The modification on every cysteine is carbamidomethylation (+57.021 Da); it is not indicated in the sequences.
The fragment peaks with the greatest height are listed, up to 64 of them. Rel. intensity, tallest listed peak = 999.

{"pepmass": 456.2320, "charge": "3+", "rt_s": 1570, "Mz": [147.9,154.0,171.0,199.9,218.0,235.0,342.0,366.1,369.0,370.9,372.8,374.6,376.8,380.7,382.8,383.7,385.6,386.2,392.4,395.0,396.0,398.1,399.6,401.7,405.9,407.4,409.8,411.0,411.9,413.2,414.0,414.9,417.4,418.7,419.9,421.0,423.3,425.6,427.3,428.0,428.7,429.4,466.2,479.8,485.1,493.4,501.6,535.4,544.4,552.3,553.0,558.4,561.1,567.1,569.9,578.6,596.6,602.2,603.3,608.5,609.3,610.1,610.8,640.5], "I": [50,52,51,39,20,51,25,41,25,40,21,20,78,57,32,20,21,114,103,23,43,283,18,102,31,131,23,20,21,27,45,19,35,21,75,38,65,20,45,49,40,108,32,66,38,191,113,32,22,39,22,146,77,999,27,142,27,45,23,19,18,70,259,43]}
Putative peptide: SM[Oxidation]MAKAKKNNVE, probability 0.98
Mods: oxidation on M2
Elemental formula: C55H99N17O19S2
Calculated mass: 1365.6745 Da
Precursor mass error: -0.2 ppm
Explained intensity: 36%
Taxon: Schizosaccharomyces pombe
Assigned peaks: 235.0 [b2], 401.7 [y7^2], 407.4 [b11^3], 501.6 [y9^2], 567.1 [y10^2], 610.8 [b11^2]

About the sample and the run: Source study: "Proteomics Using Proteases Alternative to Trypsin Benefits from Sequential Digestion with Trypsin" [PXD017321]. The biological material was derived from Schizosaccharomyces pombe OY26. Sample details: strain: oy26; material: whole cell lysate; extract: in-gel digest with GluC. The sample was digested using Glu-C. These are CID spectra acquired on LTQ Orbitrap Elite. Expect fragment mass errors of up to 0.5 m/z.